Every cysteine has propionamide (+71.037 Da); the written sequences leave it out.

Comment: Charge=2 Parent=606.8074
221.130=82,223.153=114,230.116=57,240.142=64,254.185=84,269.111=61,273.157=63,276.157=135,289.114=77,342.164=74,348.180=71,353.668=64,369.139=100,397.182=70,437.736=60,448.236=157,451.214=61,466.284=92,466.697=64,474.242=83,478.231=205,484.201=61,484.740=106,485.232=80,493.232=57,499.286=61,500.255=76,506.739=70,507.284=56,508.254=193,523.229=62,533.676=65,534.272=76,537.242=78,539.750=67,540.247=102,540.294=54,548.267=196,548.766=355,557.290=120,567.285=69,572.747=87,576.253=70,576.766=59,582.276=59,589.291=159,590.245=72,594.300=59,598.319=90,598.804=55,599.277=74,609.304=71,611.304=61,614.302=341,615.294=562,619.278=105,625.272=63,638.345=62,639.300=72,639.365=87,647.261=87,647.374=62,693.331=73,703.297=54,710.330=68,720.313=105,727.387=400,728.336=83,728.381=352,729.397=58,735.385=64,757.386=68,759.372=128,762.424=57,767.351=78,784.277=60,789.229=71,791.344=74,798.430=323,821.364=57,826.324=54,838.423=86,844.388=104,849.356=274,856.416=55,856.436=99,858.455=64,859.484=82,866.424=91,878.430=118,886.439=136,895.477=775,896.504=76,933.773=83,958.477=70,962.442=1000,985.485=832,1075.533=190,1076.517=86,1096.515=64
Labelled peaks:
m/z 276.16: y2
m/z 478.23: y4
m/z 615.29: y5
m/z 728.38: y6
m/z 856.44: y7
m/z 985.49: y8
m/z 485.23: b4
m/z 598.32: b5
m/z 735.39: b6
m/z 866.42: b7
m/z 838.42: y7-H2O
m/z 1096.52: y9-NH3
m/z 548.27: y9-H2O^2+
m/z 548.77: y9-NH3^2+
m/z 508.25: int EQLH
Sequences that fit:
- VQEQLHMAEK: 99%
PTMs: none | Chemical formula: C51H85N15O17S | Theoretical neutral mass: 1211.5969 Da | Matched intensity: 27% | Backbone bonds with an ion: 7 of 9 | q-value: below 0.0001 | Protein: Leucine zipper transcription factor-like protein 1 (LZTFL1, Q9NQ48) | Measured neutral mass: 1211.600 Da

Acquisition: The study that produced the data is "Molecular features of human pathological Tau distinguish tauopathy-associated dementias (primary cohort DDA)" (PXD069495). In terms of species, the sample is from Homo sapiens. Sample conditions: material: cerebral cortex; clinical group: Alzheimer disease; extract: sarkosyl-insoluble fraction. Protein cleavage by trypsin. Spectra from timsTOF Pro.